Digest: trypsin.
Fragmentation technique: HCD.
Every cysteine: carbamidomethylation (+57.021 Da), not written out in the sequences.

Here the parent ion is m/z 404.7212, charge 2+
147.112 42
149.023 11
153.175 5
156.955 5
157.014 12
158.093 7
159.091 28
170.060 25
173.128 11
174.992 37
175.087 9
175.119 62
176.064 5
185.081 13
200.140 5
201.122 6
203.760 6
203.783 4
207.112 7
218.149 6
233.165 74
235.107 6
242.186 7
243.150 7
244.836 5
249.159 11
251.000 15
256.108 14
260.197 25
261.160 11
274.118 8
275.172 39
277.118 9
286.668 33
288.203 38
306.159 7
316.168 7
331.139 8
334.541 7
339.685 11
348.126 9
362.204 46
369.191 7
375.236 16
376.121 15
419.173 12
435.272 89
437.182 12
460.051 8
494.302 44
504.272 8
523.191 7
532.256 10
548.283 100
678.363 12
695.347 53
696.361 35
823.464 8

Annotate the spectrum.
147.112 is y1, 159.091 is imm. W, 200.140 is y2-18, 201.122 is y2-17, 218.149 is y2, 233.165 is a2, 243.150 is b2-18, 261.160 is b2, 275.172 is y3, 331.139 is internal WSG, 362.204 is y4, 548.283 is y5, 695.347 is y6

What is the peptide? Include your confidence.
LFWSGAK, firm

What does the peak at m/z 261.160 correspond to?
You are looking at b2 at m/z 261.160, which corresponds to the first 2 residues (LF), charge 1+.

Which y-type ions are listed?
y1, y2, y3, y4, y5 and y6.

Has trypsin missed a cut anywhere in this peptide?
It has none.

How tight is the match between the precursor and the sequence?
The mass error is -0.1 ppm, as the calculated m/z is 404.7212.